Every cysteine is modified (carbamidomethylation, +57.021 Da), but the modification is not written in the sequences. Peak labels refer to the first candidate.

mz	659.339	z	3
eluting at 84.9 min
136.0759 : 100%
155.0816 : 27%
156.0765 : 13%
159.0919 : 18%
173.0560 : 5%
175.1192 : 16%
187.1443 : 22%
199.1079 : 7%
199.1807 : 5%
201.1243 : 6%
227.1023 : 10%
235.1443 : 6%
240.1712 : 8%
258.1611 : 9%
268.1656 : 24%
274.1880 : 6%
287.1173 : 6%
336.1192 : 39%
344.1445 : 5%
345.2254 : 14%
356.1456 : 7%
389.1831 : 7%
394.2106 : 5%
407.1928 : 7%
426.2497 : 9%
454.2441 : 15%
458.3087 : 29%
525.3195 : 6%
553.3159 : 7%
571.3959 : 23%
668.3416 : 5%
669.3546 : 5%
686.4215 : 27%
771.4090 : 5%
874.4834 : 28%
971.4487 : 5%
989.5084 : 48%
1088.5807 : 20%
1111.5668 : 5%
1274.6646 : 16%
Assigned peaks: 175.1192 = y1 +R, 274.1880 = y2 +V, 345.2254 = y3 +A, 458.3087 = y4 +L, 571.3959 = y5 +I, 686.4215 = y6 +D, 874.4834 = y8 +GM, 989.5084 = y9 +D, 1088.5807 = y10 +V, 1274.6646 = y11 +W, 771.4090 = y14²⁺ +PGI, 173.0560 = b2 +GD, 336.1192 = b3 +Y, 155.0816 = internal PG, 268.1656 = internal PGI, 454.2441 = internal PGIW, 553.3159 = internal PGIWV, 668.3416 = internal PGIWVD, 136.0759 = imm Y, 159.0919 = imm W
Top hit: GDYVPGIWVDGMDILAVR (near certain, 99%)
Chemical formula: C90H138N22O26S
Calculated mass: 1974.9873 Da
Explained intensity: 76%
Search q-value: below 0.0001

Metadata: Proteolytic enzyme: trypsin. Fragmented by HCD.